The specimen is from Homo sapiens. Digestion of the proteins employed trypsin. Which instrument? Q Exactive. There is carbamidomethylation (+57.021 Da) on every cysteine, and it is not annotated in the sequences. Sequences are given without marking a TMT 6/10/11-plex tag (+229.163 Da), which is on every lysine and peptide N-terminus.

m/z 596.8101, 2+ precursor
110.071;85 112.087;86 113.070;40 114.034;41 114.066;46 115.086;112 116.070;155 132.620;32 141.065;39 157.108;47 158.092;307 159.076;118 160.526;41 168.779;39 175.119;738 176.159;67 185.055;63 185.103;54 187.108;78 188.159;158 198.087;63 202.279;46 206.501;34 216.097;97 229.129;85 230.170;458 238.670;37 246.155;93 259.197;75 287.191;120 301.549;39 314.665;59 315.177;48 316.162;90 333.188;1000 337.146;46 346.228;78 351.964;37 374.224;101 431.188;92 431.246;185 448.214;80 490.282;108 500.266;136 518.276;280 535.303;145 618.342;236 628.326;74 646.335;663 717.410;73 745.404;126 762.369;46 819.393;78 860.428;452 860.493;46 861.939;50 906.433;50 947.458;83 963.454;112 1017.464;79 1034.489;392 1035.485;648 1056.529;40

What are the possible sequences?
  GSGSQVDSAR | 99%

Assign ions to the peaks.
175.12 → y1
246.16 → y2
333.19 → y3
448.21 → y4
762.37 → y7
819.39 → y8
906.43 → y9
287.19 → b1
374.22 → b2
431.25 → b3
518.28 → b4
646.34 → b5
745.40 → b6
860.43 → b7
947.46 → b8
157.11 → y1-H2O
158.09 → y1-NH3
229.13 → y2-NH3
315.18 → y3-H2O
316.16 → y3-NH3
431.19 → y4-NH3
500.27 → b4-H2O
628.33 → b5-H2O
259.20 → a1
346.23 → a2
490.28 → a4
618.34 → a5
717.41 → a6
141.07 → int SA-H2O
159.08 → int SA
198.09 → int SQ-H2O
216.10 → int SQ
112.09 → imm R-NH3
230.17 → tag ion